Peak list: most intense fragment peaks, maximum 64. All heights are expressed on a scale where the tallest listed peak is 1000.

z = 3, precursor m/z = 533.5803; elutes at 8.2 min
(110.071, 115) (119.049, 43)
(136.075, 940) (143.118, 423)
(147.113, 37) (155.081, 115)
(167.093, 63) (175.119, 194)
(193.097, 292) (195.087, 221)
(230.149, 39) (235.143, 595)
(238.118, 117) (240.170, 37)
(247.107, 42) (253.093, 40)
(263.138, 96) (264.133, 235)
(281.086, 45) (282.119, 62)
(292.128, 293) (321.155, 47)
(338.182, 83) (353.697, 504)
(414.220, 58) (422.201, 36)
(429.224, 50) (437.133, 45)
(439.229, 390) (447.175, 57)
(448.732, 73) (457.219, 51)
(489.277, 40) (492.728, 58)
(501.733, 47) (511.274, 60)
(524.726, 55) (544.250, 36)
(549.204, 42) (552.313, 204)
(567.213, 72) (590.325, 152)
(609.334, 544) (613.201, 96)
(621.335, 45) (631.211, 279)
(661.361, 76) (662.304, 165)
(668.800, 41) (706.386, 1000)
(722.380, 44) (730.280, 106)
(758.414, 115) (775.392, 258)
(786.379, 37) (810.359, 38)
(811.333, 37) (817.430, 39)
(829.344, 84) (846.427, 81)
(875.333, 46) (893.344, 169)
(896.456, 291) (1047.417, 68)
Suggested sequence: YVGHSM(ox)SDPGITYR [99%]
Calculated mass: 1597.7195 Da | Mass error: -0.3 ppm | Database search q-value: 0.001 | Organism: Dictyostelium discoideum | Neutral mass: 1597.719 Da | Order taken from the database: Y1-V2, G3-H4, M6-D8
Peak annotations:
ion	m/z
imm(H)	110.071
imm(Y)	136.075
PG internal	155.081
GH-CO internal	167.093
y1	175.119
GH internal	195.087
a2	235.143
b2	263.138
GHS internal	282.119
y2-NH3	321.155
y2	338.182
y6^2+	353.697
y3-NH3	422.201
a4	429.224
SM(ox)SD internal	437.133
y3	439.229
b8^2+	447.175
b4	457.219
b5	544.250
y4	552.313
y5	609.334
y12^2+	668.800
y6	706.386
b8-CH4SO	829.344
b8-H2O	875.333
b8	893.344
b10	1047.417

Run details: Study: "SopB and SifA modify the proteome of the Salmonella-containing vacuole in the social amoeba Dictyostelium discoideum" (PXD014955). The study's record names Dictyostelium discoideum and Salmonella enterica subsp. enterica serovar Typhimurium str. 14028S. The sample: fraction: gel slice 7. Protease: trypsin. Instrument used: Q Exactive. Fragmentation used: HCD.